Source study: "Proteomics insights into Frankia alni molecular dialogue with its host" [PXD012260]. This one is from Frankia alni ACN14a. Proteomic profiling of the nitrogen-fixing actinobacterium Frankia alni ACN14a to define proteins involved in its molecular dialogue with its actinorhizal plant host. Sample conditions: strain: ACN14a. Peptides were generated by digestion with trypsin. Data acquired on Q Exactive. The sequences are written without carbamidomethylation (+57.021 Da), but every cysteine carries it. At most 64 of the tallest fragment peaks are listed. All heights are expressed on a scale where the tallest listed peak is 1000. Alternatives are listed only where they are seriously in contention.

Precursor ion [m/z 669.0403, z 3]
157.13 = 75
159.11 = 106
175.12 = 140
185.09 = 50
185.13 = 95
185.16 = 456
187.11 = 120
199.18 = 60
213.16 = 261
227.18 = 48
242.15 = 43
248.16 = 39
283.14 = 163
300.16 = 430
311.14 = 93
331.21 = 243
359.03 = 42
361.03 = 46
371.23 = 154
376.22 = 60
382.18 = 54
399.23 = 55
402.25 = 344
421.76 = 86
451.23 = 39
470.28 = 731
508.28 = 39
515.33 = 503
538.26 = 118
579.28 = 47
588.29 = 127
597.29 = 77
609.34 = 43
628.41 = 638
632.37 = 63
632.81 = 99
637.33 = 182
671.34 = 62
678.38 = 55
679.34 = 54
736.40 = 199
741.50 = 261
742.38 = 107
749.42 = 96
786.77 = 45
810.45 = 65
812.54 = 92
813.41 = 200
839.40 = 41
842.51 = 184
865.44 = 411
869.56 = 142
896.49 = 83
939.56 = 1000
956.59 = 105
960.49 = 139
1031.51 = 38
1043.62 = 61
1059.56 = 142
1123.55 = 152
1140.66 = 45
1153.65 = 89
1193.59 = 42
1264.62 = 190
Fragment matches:
ion	m/z
y1 +R	175.12
y3 +GV	331.21
y4 +A	402.25
y5 +L	515.33
y6 +L	628.41
y7 +I	741.50
y8 +A	812.54
y9 +G	869.56
y10 +S	956.59
y11 +S	1043.62
y12 +P	1140.66
b2 +SV	187.11
b5 +VDH	538.26
b6 +V	637.33
b7 +V	736.40
b8 +E	865.44
b12(2+)	597.29
b13 +A	1264.62
b13(2+)	632.81
y10-17	939.56
y10-17(2+)	470.28
b10-18	1031.51
b12-18(2+)	588.29
a2	159.11
a6	609.34
AI-28 internal	157.13
PS internal	185.09
AI internal	185.13
IL-28 internal	199.18
IL internal	227.18
GAI internal	242.15
VVDH internal	451.23
Ranked matches:
1. SVVDHVVEPSSGAILLAGVR | 99%
PTMs: none
Molecular formula: C88H149N25O28
Precursor mass error: -0.7 ppm
Source protein: Esterase/lipase (FRAAL5088, Q0RFL4)
Position in protein: 197-216
Species: Frankia alni
Order not fixed by the main ion series: S1-V2, V3-H5, G18-V19
Likely interfering peptide: VIYFAAYM[Oxidation]ITK, charge 2, m/z 668.36; its peaks: b2 213.16, y2 248.16, b3 376.22, y4 508.28, y5 671.34, y6 742.38, y7 813.41, y8 960.49, y9 1123.55